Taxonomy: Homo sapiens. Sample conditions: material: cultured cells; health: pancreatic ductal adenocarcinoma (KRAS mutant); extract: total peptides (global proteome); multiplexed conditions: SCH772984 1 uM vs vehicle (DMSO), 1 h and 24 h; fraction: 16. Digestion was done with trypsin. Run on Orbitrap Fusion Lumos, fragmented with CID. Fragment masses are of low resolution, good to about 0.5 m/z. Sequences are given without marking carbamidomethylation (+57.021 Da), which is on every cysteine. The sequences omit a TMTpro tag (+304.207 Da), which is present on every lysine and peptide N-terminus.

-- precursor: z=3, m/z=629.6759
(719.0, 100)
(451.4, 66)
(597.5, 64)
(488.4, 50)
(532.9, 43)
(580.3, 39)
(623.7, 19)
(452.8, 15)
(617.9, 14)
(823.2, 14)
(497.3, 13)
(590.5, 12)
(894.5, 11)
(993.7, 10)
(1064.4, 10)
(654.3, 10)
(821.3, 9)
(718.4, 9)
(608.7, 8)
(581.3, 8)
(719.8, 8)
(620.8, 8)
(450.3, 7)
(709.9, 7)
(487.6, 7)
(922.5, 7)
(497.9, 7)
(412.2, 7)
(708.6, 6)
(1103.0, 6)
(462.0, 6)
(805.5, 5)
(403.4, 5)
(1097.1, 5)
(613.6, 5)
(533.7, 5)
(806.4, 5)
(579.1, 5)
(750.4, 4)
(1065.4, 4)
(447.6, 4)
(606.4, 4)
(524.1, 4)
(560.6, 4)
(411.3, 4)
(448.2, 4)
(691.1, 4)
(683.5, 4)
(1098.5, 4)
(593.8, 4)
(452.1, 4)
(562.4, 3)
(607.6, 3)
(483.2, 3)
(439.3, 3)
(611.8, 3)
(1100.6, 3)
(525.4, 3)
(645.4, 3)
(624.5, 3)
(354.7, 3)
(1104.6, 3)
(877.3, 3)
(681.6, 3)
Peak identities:
* 451.4 = y_1
* 580.3 = y_2
* 823.2 = y_4
* 894.5 = y_5
* 483.2 = y_6++
* 718.4 = y_11++
* 452.1 = b_1
* 750.4 = b_4
* 821.3 = b_5
* 922.5 = b_6
* 993.7 = b_7
* 497.3 = b_7++
* 1064.4 = b_8
* 532.9 = b_8++
* 590.5 = b_9++
* 654.3 = b_10++
* 719.0 = b_11++
* 562.4 = y_2-H2O
* 452.8 = b_6-H2O++
* 488.4 = b_7-H2O++
* 623.7 = p-H2O+++
* 581.3 = y_2 isotope
* 1065.4 = b_8 isotope
Best hit: M(+15.99)IGQATAADQEK [near certain, 99%]
Mods: oxidation on M1
Formula: C67[13C]14H137N17[15N]4O27S
Matched intensity: 64%
Bond coverage: 9 of 11
From protein: Protein AF1q (MLLT11, Q13015)
Location: 48-59
Measured neutral mass: 1886.006 Da
Order taken from the database: I2-Q4